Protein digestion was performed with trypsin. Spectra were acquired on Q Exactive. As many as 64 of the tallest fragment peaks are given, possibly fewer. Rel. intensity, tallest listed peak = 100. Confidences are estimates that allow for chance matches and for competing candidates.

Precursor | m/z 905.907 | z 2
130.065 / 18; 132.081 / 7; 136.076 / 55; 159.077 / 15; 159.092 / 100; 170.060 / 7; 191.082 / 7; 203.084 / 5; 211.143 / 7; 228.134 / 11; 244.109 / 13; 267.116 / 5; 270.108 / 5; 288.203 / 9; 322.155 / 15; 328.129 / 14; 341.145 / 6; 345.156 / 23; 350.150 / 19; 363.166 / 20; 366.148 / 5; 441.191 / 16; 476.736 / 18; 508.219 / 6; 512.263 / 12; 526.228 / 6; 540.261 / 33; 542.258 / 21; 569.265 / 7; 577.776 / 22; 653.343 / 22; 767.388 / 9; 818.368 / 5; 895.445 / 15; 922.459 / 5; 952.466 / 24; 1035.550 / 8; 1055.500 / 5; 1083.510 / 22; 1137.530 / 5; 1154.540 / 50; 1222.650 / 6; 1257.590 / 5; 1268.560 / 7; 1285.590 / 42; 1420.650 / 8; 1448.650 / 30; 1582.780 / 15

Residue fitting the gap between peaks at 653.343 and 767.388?
Subtraction gives 114.045, which matches the residue mass of asparagine (N) (114.043).

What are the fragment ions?
363.166: y3 | 526.228: y4 | 203.084: b2 | 441.191: b4 | 540.261: b5 | 653.343: b6 | 767.388: b7 | 895.445: b8 | 952.466: b9 | 476.736: b9^2+ | 1083.510: b10 | 542.258: b10^2+ | 1154.540: b11 | 577.776: b11^2+ | 1285.590: b12 | 1448.650: b13 | 159.077: y2-18 | 345.156: y3-18 | 508.219: y4-18 | 1137.530: b11-17 | 569.265: b11-17^2+ | 1268.560: b12-17 | 512.263: a5 | 1257.590: a12 | 1420.650: a13 | 228.134: internal IN | 244.109: internal WG | 322.155: internal YW-28 | 350.150: internal YW | 366.148: internal AMY | 136.076: immonium Y | 159.092: immonium W

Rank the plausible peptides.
{"AMTHVINQGMAMYWGT": "firm, 99%"}

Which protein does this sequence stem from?
Voltage-gated potassium channel subunit beta-1 (Kcnab1, P63143), residues 206 to 221 (not unique: other genes encoding it, 1).

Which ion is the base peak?
Identity of m/z 159.092: immonium W - the immonium ion of tryptophan.

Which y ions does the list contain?
y3 and y4.

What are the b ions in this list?
b2, b4, b5, b6, b7, b8, b9, b10, b11, b12 and b13.